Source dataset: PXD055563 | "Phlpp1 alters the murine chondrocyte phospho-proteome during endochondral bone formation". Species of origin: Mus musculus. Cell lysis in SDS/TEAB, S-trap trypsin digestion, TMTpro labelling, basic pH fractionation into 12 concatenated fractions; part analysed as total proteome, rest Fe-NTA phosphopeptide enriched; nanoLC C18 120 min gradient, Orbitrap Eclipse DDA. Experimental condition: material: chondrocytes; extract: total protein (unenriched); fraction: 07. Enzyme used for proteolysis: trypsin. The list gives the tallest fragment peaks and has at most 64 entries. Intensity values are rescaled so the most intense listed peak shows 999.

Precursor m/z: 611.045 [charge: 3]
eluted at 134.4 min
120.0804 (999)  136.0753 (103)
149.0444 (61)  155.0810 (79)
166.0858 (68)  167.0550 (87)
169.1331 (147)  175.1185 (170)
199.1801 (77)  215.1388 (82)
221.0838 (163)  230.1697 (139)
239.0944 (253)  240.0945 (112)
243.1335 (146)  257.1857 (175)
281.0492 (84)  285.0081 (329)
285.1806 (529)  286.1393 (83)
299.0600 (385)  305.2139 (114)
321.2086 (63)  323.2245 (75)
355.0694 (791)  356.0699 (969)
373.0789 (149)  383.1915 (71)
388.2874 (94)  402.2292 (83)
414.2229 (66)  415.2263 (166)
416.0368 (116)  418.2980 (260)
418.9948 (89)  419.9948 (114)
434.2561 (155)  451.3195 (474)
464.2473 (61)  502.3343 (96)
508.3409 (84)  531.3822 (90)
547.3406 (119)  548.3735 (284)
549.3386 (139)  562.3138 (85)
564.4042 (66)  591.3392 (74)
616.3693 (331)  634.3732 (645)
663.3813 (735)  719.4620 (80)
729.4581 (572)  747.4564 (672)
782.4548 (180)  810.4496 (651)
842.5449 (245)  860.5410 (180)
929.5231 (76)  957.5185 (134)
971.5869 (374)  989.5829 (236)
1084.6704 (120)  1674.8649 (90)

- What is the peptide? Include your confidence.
  (+304.21)-ELSILELLNTLLR
How sure: confident

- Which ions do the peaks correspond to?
  175.12 (y1); 305.21 (intact tag); 434.26 (b1); 502.33 (y4); 547.34 (b2); 634.37 (b3); 719.46 (a4); 729.46 (y6); 747.46 (b4); 842.54 (y7); 860.54 (b5); 971.59 (y8); 989.58 (b6); 1084.67 (y9)

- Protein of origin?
  Myb-binding protein 1A (Mybbp1a, Q7TPV4), residues 1079 to 1091.

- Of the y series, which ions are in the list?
  y1, y4, y6, y7, y8 and y9.

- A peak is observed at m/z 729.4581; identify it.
  Assignment for m/z 729.4581: y6, i.e. the last 6 residues (LNTLLR), charge 1+.

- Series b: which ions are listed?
  b1, b2, b3, b4, b5 and b6.